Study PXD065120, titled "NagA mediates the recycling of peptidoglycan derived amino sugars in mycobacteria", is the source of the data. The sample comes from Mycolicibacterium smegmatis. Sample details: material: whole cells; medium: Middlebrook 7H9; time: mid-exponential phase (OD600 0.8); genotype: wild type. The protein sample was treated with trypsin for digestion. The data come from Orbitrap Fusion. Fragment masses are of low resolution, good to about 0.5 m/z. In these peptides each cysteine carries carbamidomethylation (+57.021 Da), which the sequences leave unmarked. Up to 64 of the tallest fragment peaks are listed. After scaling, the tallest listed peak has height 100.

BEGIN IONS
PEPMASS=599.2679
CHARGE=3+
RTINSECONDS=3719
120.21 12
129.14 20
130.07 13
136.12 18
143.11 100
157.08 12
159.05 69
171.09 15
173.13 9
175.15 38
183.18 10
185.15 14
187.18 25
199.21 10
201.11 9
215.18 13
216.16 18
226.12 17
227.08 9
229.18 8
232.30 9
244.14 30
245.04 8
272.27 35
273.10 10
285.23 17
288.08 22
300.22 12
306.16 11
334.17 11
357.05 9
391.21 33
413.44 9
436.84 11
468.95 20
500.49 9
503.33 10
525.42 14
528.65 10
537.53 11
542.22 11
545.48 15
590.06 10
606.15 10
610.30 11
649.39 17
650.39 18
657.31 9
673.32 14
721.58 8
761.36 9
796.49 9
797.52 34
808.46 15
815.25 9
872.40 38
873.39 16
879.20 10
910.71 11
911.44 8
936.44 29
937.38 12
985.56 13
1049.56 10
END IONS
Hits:
* GINEFWIGSADM(+15.99)M(+15.99)HR, 0.99
Modified residues: oxidation on M12 and oxidation on M13; Calculated mass: 1794.7818 Da; Precursor mass error: +0.1 ppm; Explained intensity: 33%; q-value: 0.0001; Precursor neutral mass: 1794.782 Da; Order not shown by the fragments: G1-I2, E4-W6, S9-D11, M12-H14
Peak labels:
| m/z | ion |
|---|---|
| 175.15 | y1 |
| 606.15 | y4 |
| 879.20 | y7 |
| 936.44 | y8 |
| 468.95 | y8++ |
| 1049.56 | y9 |
| 525.42 | y9++ |
| 171.09 | b2 |
| 285.23 | b3 |
| 143.11 | a2 |
| 120.21 | Imm-F |
| 159.05 | Imm-W |
| 937.38 | y8 isotope |